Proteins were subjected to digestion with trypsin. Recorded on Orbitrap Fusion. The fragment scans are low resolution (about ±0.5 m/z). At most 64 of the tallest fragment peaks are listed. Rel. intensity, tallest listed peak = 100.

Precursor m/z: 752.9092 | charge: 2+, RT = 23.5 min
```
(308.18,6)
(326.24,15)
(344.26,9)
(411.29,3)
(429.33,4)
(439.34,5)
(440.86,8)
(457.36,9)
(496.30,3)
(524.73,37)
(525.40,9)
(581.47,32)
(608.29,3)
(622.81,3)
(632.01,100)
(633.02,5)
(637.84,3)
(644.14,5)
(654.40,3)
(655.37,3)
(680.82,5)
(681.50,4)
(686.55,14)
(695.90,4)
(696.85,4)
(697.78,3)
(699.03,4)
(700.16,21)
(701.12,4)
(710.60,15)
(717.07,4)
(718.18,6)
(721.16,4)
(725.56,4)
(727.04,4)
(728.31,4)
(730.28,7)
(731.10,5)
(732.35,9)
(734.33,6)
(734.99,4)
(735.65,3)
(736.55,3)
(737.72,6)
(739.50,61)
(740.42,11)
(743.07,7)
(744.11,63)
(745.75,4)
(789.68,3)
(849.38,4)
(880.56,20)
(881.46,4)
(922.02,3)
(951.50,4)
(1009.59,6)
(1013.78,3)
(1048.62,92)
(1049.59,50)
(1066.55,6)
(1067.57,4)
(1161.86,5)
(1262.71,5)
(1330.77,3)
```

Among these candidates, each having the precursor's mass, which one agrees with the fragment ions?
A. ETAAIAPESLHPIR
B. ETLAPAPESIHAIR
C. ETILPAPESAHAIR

It is C, ETILPAPESAHAIR.

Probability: 99%
Peak assignments: [(326.24, "b3-H2O+"), (344.26, "b3+"), (429.33, "a4+"), (439.34, "b4-H2O+"), (440.86, "y8++"), (457.36, "b4+"), (496.30, "y4+"), (524.73, "y10++"), (581.47, "y11++"), (654.40, "y6+"), (744.11, "p-H2O++"), (880.56, "y8+"), (881.46, "y8+ iso1"), (951.50, "y9+"), (1009.59, "b10+"), (1048.62, "y10+"), (1049.59, "y10+ iso1"), (1330.77, "b13+")]